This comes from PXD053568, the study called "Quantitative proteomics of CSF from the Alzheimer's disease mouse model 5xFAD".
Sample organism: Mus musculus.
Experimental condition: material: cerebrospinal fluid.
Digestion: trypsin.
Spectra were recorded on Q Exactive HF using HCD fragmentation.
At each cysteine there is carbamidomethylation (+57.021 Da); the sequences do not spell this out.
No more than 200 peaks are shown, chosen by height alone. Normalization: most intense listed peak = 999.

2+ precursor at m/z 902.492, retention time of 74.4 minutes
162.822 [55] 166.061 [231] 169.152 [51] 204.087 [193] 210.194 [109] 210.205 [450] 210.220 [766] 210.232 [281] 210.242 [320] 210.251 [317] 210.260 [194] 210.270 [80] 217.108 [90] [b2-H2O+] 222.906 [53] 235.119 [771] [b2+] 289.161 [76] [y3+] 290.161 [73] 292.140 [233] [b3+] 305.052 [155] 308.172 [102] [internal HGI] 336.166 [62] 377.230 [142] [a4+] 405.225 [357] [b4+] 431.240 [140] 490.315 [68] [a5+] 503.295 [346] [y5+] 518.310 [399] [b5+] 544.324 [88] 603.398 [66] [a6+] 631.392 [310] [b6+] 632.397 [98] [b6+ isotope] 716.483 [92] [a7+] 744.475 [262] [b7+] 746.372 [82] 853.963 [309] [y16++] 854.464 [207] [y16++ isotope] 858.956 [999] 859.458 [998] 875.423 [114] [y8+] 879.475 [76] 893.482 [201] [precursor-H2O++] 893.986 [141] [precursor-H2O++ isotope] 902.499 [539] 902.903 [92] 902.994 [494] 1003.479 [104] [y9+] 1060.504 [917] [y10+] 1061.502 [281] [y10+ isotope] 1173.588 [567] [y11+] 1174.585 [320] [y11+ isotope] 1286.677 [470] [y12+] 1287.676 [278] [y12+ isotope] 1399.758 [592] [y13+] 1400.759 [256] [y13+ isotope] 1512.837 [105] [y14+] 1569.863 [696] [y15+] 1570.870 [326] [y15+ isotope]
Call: PHGILILGQEQDTLGGR - 99%
Modified residues: none; Calculated mass: 1802.9639 Da; Order taken from the database: E10-D12, T13-L14, G15-R17